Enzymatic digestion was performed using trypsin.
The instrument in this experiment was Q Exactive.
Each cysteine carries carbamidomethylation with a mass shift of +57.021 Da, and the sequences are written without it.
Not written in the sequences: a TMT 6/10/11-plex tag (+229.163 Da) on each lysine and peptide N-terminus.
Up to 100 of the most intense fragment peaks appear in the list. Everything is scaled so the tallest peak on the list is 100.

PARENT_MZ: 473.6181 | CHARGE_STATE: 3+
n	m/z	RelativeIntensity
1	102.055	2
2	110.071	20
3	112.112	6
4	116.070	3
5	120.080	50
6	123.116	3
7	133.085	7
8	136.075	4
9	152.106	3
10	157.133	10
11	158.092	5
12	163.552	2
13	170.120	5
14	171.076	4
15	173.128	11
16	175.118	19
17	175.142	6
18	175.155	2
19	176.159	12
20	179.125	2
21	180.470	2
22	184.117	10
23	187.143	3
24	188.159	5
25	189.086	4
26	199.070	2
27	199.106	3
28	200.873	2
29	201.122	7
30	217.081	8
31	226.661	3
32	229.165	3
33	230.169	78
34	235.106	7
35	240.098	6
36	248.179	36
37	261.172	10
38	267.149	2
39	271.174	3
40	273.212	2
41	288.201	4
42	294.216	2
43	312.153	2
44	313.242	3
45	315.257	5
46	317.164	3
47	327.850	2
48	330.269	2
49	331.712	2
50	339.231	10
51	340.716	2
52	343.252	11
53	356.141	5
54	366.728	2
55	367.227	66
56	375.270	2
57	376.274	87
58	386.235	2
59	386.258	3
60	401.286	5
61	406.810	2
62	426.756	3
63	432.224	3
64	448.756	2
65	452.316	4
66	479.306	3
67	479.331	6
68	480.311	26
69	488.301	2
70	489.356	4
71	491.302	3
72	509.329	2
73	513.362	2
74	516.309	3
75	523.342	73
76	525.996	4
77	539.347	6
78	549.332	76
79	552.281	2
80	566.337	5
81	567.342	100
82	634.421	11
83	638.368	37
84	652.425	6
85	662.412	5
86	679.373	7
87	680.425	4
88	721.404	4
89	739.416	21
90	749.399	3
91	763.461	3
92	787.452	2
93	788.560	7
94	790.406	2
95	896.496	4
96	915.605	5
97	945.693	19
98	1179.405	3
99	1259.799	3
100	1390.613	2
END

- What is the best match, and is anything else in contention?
  * HLSLTDFK	very high, 99%

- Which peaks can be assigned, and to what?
  y1 +K 376.274 | y2 +F 523.342 | y3 +D 638.368 | y4 +T 739.416 | y5^2 +L 426.756 | b1 +H 367.227 | b1^2 184.117 | b2 +L 480.311 | b3 +S 567.342 | b4 +L 680.425 | b4^2 340.716 | b6 +TD 896.496 | b6^2 448.756 | y4-18 721.404 | b3-18 549.332 | b4-18 662.412 | b4-18^2 331.712 | b5-18 763.461 | a1 339.231 | a2 452.316 | a3 539.347 | int(LS-28) 173.128 | int(TD-28) 189.086 | int(TD-18) 199.070 | int(LS) 201.122 | int(TD) 217.081 | Imm-H 110.071 | Imm-F 120.080 | whole tag 230.169